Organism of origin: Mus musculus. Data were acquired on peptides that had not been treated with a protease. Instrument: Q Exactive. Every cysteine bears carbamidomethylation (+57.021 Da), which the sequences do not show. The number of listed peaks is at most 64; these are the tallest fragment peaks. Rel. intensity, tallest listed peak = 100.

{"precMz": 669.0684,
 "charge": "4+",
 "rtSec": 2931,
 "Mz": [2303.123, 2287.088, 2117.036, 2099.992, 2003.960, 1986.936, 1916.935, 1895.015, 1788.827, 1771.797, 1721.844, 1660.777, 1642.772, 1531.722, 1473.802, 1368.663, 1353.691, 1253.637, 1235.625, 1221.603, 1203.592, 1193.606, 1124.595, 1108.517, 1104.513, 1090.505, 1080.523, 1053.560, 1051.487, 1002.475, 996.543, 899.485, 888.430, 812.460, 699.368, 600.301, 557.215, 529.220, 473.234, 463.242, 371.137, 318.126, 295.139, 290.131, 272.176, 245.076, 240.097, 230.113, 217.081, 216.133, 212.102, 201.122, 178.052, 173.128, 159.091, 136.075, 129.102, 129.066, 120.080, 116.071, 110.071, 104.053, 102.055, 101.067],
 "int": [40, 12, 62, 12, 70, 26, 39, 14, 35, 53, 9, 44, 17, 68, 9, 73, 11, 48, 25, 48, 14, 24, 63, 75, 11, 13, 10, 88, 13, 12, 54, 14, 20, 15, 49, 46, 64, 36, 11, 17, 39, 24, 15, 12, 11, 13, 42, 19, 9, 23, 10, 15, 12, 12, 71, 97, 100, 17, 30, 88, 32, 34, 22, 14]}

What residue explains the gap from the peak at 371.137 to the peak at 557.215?
Here the gap is 186.078, a match for tryptophan (W) with its residue mass of 186.079.

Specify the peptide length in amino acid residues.
Number of residues: 22.

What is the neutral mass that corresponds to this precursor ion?
First m/z − 1.00728, then × 4: 2672.244 Da.

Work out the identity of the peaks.
y3 at 463.242 | y4 at 600.301 | y5 at 699.368 | y6 at 812.460 | y7 at 899.485 | y8 at 996.543 | y9 at 1053.560 | y10 at 1124.595 | y11 at 1253.637 | y12 at 1368.663 | y13 at 1531.722 | y14 at 1660.777 | y15 at 1788.827 | y16 at 1916.935 | y17 at 2003.960 | y17^2+ at 1002.475 | y18 at 2117.036 | y19 at 2303.123 | b2 at 240.097 | b3 at 371.137 | b4 at 557.215 | y11-18 at 1235.625 | y14-18 at 1642.772 | y15-17 at 1771.797 | y17-17 at 1986.936 | y18-17 at 2099.992 | a2 at 212.102 | a4 at 529.220 | internal-AG at 129.066 | internal-IS-28 at 173.128 | internal-IS at 201.122 | internal-SK at 216.133 | internal-DE-28 at 217.081 | internal-DE at 245.076 | internal-MW-28 at 290.131 | internal-MW at 318.126 | internal-SKQE at 473.234 | Imm-E at 102.055 | Imm-M at 104.053 | Imm-H at 110.071 | Imm-Y at 136.075 | Imm-W at 159.091

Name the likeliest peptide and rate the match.
[Gln->pyro-Glu]-QQMWISKQEYDEAGPSIVHRKC
Confidence: very strong, 99%

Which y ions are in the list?
y3, y4, y5, y6, y7, y8, y9, y10, y11, y12, y13, y14, y15, y16, y17, y18 and y19.

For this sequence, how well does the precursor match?
The error is -1.1 ppm, given a calculated m/z of 669.0692.